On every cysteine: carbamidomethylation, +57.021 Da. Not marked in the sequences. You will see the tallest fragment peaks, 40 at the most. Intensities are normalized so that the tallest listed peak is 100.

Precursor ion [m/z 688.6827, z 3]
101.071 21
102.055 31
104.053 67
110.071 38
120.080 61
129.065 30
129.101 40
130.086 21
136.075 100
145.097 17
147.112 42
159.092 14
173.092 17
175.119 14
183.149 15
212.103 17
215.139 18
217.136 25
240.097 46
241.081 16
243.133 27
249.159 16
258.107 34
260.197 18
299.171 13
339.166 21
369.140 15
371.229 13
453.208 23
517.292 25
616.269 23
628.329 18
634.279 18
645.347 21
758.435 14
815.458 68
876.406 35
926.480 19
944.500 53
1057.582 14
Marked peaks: 101.071 imm(Q), 102.055 a1, 104.053 imm(M), 129.101 y1-H2O, 130.086 y1-NH3, 136.075 imm(Y), 147.112 y1, 215.139 int(IE-CO), 240.097 b2-H2O, 241.081 b2-NH3, 243.133 int(IE), 258.107 b2, 260.197 y2, 299.171 int(GLQ), 339.166 b3-H2O, 371.229 y3-NH3, 453.208 b5-H2O, 517.292 y4, 616.269 b6-H2O, 628.329 y5-NH3, 634.279 b6, 645.347 y5, 758.435 y6, 815.458 y7, 876.406 b8, 926.480 y8-H2O, 944.500 y8, 1057.582 y9
Ranking: {"EQVGGYIEMIEGLQEQLK": "secure, 99%"}
Molecular formula: C90H146N22O31S; Theoretical neutral mass: 2063.0245 Da; Bonds covered: 11 of 17; Residues the ladder does not order: E1-Q2, V3-Y6, I7-E8, E15-Q16

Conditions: The peptides result from digestion with trypsin. Recorded with HCD fragmentation (instrument: Q Exactive).